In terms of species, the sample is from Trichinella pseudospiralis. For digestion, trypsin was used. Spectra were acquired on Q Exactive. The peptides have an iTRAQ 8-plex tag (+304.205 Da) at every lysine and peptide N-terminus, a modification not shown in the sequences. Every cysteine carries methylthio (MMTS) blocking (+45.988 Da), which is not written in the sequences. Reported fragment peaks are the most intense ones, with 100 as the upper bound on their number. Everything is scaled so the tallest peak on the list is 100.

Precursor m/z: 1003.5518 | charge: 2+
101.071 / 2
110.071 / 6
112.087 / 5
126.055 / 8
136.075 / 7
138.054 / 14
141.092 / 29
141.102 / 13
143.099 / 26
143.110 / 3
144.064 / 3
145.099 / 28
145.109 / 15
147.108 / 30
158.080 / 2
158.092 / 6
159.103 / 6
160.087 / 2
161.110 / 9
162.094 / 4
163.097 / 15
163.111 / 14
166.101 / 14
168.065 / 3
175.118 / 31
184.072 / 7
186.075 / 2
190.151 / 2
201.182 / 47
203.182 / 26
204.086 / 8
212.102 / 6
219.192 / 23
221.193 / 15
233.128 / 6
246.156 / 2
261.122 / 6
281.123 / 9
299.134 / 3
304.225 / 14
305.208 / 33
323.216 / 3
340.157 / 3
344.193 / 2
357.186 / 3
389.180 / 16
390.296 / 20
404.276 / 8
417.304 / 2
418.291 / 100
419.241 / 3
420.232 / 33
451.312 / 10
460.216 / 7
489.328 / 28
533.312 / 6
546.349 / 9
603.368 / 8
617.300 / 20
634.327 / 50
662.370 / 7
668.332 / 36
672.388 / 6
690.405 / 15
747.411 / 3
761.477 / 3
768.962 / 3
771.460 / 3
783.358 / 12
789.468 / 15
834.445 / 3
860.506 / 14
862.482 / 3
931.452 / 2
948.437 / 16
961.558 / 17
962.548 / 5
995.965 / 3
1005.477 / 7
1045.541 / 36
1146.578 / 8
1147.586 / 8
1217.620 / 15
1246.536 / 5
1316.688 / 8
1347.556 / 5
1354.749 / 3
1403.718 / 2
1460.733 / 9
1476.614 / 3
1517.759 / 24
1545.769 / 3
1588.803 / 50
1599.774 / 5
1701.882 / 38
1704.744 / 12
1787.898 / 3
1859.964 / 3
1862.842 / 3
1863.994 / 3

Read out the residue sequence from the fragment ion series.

The precursor has m/z 1003.5518 and charge 2+, which gives a neutral mass of 2005.089 Da.

Stepping through the y ions from the C-terminus, beginning from water plus a proton (19.018):
y1 175.118: +156.100 = R
y2 246.156: +71.038 = A
y? 634.327: +388.171 = an unresolved gap
y? 747.411: +113.084 = L/I
y? 834.445: +87.034 = S
y? 1045.541: +211.096 = a gap that may be N + P (this step gives no order)
y? 1146.578: +101.037 = T
y? 1217.620: +71.042 = A
y? 1316.688: +99.068 = V
y? 1403.718: +87.030 = S
y? 1460.733: +57.015 = G
y? 1517.759: +57.026 = G
y? 1588.803: +71.044 = A
Spacing between the final y ion and MH+: 417.29 = L/I with the terminal +304.21

b ions read from the N-terminal end; the starting point is a proton (1.007):
b1 418.291: +417.284 = L/I with the terminal +304.21
b2 489.328: +71.037 = A
b3 546.349: +57.021 = G
b4 603.368: +57.019 = G
b5 690.405: +87.037 = S
b6 789.468: +99.063 = V
b7 860.506: +71.038 = A
b8 961.558: +101.052 = T

These singly charged ions give only part of the sequence: LAGGSVAT[gap 211.096]SL[gap 388.171]AR. Read L as L or I.

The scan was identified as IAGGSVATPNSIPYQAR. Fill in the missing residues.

PN accounts for the 211.096 gap (calc. 211.096).
PYQ accounts for the 388.171 gap (calc. 388.175).
Peptide mass: 2005.090 Da (calculated).

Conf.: high, 99%
Peaks accounted for: 418.291: b1 | 634.327: y5 | 1588.803: y16 | 1045.541: y9 | 305.208: whole tag | 175.118: y1 | 489.328: b2 | 1517.759: y15 | 617.300: y5-NH3 | 390.296: a1 | 961.558: b8 | 389.180: int(PYQ) | 690.405: b5 | 789.468: b6 | 1217.620: y11 | 860.506: b7 | 546.349: b3 | 281.123: int(PNS-H2O) | 1460.733: y14 | 1147.586: y10 13C | 603.368: b4 | 1316.688: y12 | 1146.578: y10 | 460.216: int(PYQA) | 136.075: immonium Y | 672.388: b5-H2O | 233.128: int(PY-CO) | 158.092: y1-NH3 | 212.102: int(PN) | 261.122: int(PY) | 112.087: immonium R-NH3 | 771.460: b6-H2O | 747.411: y6 | 834.445: y7 | 299.134: int(PNS) | 761.477: a6 | 1354.749: b12-H2O | 357.186: y3-NH3 | 1403.718: y13 | 101.071: immonium Q | 246.156: y2 | 931.452: y8-NH3